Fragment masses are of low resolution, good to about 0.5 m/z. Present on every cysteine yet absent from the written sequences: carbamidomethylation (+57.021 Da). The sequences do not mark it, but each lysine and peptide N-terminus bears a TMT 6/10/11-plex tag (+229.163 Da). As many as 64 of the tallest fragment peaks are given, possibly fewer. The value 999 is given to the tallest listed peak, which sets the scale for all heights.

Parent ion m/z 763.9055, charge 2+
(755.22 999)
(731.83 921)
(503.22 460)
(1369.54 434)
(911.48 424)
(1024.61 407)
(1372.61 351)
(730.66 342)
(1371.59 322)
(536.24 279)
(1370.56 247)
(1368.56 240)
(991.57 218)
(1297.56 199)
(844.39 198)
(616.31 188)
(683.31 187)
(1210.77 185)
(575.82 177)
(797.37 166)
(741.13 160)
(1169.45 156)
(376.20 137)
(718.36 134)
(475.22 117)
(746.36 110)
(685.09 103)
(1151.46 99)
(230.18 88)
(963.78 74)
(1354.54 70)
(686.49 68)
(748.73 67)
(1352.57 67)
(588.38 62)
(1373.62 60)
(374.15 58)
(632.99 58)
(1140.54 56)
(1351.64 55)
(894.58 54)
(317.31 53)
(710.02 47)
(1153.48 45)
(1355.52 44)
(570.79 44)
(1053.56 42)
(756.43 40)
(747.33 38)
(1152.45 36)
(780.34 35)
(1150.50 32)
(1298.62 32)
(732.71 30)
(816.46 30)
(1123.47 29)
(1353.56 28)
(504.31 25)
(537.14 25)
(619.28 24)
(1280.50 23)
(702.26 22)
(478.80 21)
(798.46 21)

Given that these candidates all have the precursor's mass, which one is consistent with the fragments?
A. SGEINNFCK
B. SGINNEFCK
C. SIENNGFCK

A. Matches (b and y ions) = 16 for A, 10 for B and 8 for C.

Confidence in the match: firm
Peak annotations: b1 317.31; b2 374.15; y1 376.20; a3 475.22; b3 503.22; b3 isotope 504.31; y2 536.24; y2 isotope 537.14; a4 588.38; b4 616.31; y3 683.31; p-H2O²⁺ 755.22; y4-NH3 780.34; y4 797.37; y4 isotope 798.46; a6 816.46; b6 844.39; y5 911.48; b7 991.57; y6 1024.61; a8 1123.47; b8 1151.46; b8 isotope 1152.45; y7 1153.48